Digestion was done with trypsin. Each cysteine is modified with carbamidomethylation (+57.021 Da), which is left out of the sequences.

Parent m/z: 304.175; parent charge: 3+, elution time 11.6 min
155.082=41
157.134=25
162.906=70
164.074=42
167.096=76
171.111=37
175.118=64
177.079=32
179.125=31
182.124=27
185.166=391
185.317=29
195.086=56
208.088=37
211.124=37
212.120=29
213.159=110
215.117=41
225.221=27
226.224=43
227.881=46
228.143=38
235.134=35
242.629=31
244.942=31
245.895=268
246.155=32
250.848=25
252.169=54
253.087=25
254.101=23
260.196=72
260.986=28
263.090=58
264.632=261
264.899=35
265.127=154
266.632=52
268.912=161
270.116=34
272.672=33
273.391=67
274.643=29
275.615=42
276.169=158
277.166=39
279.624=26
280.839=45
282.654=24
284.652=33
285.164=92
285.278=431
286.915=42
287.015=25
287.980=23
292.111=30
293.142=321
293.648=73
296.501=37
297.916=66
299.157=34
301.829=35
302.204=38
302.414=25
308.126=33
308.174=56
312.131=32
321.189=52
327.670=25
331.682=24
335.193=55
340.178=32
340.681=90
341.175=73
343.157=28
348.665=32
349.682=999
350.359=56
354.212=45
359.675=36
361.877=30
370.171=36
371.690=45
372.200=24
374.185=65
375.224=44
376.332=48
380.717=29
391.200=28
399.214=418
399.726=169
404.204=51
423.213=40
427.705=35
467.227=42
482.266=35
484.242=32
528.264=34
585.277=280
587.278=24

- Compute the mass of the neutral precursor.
  Subtract 1.00728 from the m/z and multiply the result by 3: 909.503 Da.

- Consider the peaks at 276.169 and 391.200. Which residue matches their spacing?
  A gap of 115.031 fits aspartate (D), residue mass 115.027.

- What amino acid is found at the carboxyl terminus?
  Arginine (R).

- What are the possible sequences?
  * LVIGHDTR, 0.99

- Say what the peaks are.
  175.118,y1
185.166,a2
213.159,b2
264.632,y4++
276.169,y2
293.142,y5++
308.174,int(IGH)
340.681,y6-H2O++
341.175,y6-NH3++
349.682,y6++
391.200,y3
399.214,y7++
585.277,y5

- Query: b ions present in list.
  b2.